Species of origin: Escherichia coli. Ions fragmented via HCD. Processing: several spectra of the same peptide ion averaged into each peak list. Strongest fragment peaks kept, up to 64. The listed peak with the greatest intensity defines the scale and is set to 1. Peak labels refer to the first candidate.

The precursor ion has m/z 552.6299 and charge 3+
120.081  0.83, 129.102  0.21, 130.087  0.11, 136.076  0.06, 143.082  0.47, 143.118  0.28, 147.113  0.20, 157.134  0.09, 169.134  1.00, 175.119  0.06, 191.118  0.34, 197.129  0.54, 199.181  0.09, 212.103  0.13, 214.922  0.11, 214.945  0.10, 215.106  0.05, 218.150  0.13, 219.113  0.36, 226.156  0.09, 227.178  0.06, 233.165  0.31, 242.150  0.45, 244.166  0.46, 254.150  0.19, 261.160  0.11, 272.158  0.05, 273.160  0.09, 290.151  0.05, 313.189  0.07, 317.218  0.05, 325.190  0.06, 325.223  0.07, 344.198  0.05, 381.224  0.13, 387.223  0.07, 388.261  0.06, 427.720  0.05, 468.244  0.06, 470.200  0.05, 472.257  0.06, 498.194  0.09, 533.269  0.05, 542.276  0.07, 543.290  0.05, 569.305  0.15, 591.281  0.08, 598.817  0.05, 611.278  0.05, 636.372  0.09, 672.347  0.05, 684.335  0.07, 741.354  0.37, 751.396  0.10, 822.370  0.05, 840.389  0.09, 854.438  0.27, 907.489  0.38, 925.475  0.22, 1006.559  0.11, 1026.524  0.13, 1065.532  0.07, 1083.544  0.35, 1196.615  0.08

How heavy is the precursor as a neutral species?
Evaluating 3 × (m/z − 1.00728) gives 1654.868 Da.

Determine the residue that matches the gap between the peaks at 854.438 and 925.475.
The gap equals 71.037 and corresponds to alanine (A), which has a residue mass of 71.037.

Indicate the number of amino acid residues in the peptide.
Residues: 16.

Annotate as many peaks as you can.
y1 (147.11) | y2 (244.17) | y3 (381.22) | y3++ (191.12) | y5 (569.31) | y6 (741.35) | y7 (854.44) | y7++ (427.72) | y8 (925.48) | y9 (1026.52) | y10 (1083.54) | y10++ (542.28) | y11++ (598.82) | y12++ (672.35) | y13+++ (472.26) | b2 (143.08) | b3 (242.15) | b4 (313.19) | y1-H2O (129.10) | y1-NH3 (130.09) | y2-H2O (226.16) | y10-H2O (1065.53) | y10-H2O++ (533.27) | AF internal (219.11) | FL-CO internal (233.17) | LGT-H2O internal (254.15) | FL internal (261.16) | LGT internal (272.16) | D[Carbamidomethyl]STH internal (498.19) | F immonium (120.08)

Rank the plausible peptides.
1. AAVAFLGTAID[Carbamidomethyl]STHPK	99%